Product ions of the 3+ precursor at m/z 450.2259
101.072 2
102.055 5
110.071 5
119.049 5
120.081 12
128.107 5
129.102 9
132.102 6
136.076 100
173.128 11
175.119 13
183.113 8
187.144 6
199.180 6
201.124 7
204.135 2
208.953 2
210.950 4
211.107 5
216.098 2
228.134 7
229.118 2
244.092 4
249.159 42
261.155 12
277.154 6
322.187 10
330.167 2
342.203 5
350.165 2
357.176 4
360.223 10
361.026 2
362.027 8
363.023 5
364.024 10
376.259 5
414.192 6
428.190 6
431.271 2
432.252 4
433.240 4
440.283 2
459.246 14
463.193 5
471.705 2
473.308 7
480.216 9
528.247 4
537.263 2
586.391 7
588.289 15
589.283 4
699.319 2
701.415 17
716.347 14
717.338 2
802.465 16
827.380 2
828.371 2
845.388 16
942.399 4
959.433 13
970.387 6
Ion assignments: 175.119 is y_1 | 322.187 is y_2 | 459.246 is y_3 | 588.289 is y_4 | 716.347 is y_5 | 845.388 is y_6 | 959.433 is y_7 | 480.216 is y_7^2 | 277.154 is b_2 | 699.319 is y_5-NH3 | 350.165 is y_5-NH3^2 | 827.380 is y_6-H2O | 414.192 is y_6-H2O^2 | 942.399 is y_7-NH3 | 471.705 is y_7-NH3^2 | 528.247 is y_8-NH3^2 | 249.159 is a_2 | 216.098 is internal NE-CO | 228.134 is internal LN | 244.092 is internal NE | 357.176 is internal LNE | 101.072 is imm. Q | 102.055 is imm. E | 110.071 is imm. H | 120.081 is imm. F | 136.076 is imm. Y
Sequences that fit:
- YILNEQEHFR, probability 99%
Calculated monoisotopic mass: 1347.6571 Da
Precursor error: -0.9 ppm
Bond coverage: 8 of 9
Precursor neutral mass: 1347.656 Da
Peptide ends: one end was not made by the enzyme

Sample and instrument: Proteolysis was carried out with trypsin. Instrument | Q Exactive.